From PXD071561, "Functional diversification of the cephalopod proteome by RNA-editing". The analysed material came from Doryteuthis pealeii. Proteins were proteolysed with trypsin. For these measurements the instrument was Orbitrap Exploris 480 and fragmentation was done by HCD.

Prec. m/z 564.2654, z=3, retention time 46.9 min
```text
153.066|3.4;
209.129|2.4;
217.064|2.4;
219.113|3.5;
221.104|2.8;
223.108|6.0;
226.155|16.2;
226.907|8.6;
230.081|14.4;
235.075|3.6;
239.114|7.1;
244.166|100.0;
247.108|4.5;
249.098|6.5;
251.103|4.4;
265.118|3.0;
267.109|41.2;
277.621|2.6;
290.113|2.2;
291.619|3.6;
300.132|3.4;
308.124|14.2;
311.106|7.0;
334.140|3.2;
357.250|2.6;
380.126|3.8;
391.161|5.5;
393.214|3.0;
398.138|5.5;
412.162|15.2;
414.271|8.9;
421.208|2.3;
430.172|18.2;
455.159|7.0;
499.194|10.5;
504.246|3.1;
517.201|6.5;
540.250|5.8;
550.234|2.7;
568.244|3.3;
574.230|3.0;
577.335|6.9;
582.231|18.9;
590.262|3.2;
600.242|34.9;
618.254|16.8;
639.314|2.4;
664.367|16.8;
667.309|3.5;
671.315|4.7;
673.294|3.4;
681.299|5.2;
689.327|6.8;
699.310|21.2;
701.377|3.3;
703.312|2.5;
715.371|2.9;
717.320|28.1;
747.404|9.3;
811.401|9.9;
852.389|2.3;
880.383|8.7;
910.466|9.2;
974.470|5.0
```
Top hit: HEYSTVYM[Oxidation]SYGIPK
Match probability: 99%
Other candidates: none in contention
PTMs: oxidation on M8 | Monoisotopic mass: 1689.7709 Da | Mass error: +2.1 ppm | Explained intensity: 78% | Backbone bonds with an ion: 11 of 13 | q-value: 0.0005 | Precursor neutral mass: 1689.774 Da | Order not fixed by the main ion series: H1-E2, P13-K14
Annotation:
```text
153.066|3.4 none;
209.129|2.4 none;
217.064|2.4 int(M[Oxidation]S-H2O);
219.113|3.5 none;
221.104|2.8 none;
223.108|6.0 int(YS-CO);
226.155|16.2 y2-H2O;
226.907|8.6 none;
230.081|14.4 none;
235.075|3.6 int(M[Oxidation]S);
239.114|7.1 a2;
244.166|100.0 y2;
247.108|4.5 none;
249.098|6.5 b2-H2O;
251.103|4.4 int(YS);
265.118|3.0 none;
267.109|41.2 b2;
277.621|2.6 none;
290.113|2.2 int(SYG-H2O);
291.619|3.6 none;
300.132|3.4 none;
308.124|14.2 int(SYG);
311.106|7.0 int(YM[Oxidation]);
334.140|3.2 none;
357.250|2.6 y3;
380.126|3.8 int(YM[Oxidation]S-H2O);
391.161|5.5 none;
393.214|3.0 none;
398.138|5.5 int(YM[Oxidation]S);
412.162|15.2 b3-H2O;
414.271|8.9 y4;
421.208|2.3 y11+++;
430.172|18.2 b3;
455.159|7.0 int(M[Oxidation]SYG);
499.194|10.5 b4-H2O;
504.246|3.1 none;
517.201|6.5 b4;
540.250|5.8 none;
550.234|2.7 none;
568.244|3.3 none;
574.230|3.0 none;
577.335|6.9 y5;
582.231|18.9 none;
590.262|3.2 none;
600.242|34.9 b5-H2O;
618.254|16.8 b5;
639.314|2.4 none;
664.367|16.8 y6;
667.309|3.5 none;
671.315|4.7 none;
673.294|3.4 none;
681.299|5.2 none;
689.327|6.8 a6;
699.310|21.2 b6-H2O;
701.377|3.3 none;
703.312|2.5 none;
715.371|2.9 none;
717.320|28.1 b6;
747.404|9.3 y7-CH4SO;
811.401|9.9 y7;
852.389|2.3 a7;
880.383|8.7 b7;
910.466|9.2 y8-CH4SO;
974.470|5.0 y8
```